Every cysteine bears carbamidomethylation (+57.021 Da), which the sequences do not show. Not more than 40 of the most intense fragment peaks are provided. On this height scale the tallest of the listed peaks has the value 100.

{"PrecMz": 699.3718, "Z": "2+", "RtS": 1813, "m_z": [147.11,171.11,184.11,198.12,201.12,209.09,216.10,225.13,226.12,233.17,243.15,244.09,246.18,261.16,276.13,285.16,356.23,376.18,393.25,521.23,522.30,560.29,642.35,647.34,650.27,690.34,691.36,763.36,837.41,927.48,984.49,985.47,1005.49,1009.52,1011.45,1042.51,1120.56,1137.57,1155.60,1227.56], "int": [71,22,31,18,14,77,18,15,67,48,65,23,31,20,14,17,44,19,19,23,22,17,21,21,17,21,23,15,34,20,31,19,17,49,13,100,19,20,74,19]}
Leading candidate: NKIDEYIEFVK, probability 99%
Elemental formula: C65H100N14O20; Mass error: +3.7 ppm; Bond coverage: 9 of 10
Assignments: y1 147.11, b2-H2O 225.13, b2-NH3 226.12, b2 243.15, y2 246.18, b3 356.23, y3 393.25, internal IDEY 521.23, y4 522.30, y10^2 642.35, b6 763.36, y7 927.48, b8 1005.49, y8 1042.51, y9-H2O 1137.57, y9 1155.60
Apparently also in the isolation window: AVNEFFNSLNDK [z=2] - b2 171.11, b3 285.16, y3 376.18, y6 690.34, y7 837.41, y8 984.49, y10 1227.56

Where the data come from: Experimental condition: organism: Plasmodium falciparum; strain: NF54; extract: streptavidin pull-down of biotinylated proteins; method: nanoLC-MS/MS Orbitrap Exploris 480 DDA positive mode. Enzyme used for proteolysis: trypsin. The fragmentation method was HCD.